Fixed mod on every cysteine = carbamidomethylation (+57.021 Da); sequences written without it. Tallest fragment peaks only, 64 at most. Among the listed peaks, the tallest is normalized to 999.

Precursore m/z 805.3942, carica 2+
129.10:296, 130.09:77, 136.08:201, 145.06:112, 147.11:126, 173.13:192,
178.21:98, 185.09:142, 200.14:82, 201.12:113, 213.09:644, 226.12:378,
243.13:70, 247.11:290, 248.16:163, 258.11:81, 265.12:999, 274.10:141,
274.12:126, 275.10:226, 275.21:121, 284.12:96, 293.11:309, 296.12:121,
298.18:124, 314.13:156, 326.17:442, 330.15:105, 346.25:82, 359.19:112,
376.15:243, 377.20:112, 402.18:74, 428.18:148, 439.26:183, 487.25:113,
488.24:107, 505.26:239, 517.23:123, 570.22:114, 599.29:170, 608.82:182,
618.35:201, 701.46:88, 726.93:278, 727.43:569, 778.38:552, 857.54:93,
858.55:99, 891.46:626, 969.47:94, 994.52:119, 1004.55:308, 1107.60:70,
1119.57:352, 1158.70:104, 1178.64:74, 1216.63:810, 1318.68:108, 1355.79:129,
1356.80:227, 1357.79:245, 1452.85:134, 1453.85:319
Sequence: EYTPDILCIQETK
Match confidence: 99%
Modified residues: only the fixed ones | Theoretical neutral mass: 1608.7705 Da | Mass error: +2.1 ppm | Cleavages seen: 11 of 12 | Observed mass: 1608.774 Da | Stretches of unproven order: E1-Y2
Marked peaks:
- 265.12: a2
- 1216.63: y10
- 213.09: int PD
- 891.46: y7
- 778.38: y6
- 326.17: int PDI
- 1119.57: y9
- 293.11: b2
- 1004.55: y8
- 129.10: y1-18
- 376.15: b3-18
- 505.26: y4
- 275.10: b2-18
- 136.08: Imm-Y
- 618.35: y5
- 439.26: int PDIL
- 608.82: y10(2+)
- 599.29: int PDILC
- 248.16: y2
- 314.13: int TPD
- 185.09: int PD-28
- 274.12: int LC
- 147.11: y1
- 296.12: int TPD-18
- 487.25: y4-18
- 359.19: y3-18
- 377.20: y3
- 488.24: y4-17
- 258.11: int QE
- 130.09: y1-17
- 402.18: int CIQ

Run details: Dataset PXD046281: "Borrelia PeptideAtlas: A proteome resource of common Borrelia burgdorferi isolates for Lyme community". Sample source (organism): Borreliella burgdorferi. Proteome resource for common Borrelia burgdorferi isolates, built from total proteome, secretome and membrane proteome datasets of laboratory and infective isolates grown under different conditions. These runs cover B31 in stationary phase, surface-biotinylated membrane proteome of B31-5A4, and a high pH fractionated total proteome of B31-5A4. Conditions of this sample: run type: fraction series; strain: B31-5A4; extract: total proteome, high pH reversed-phase fractionation; fraction: fraction 11.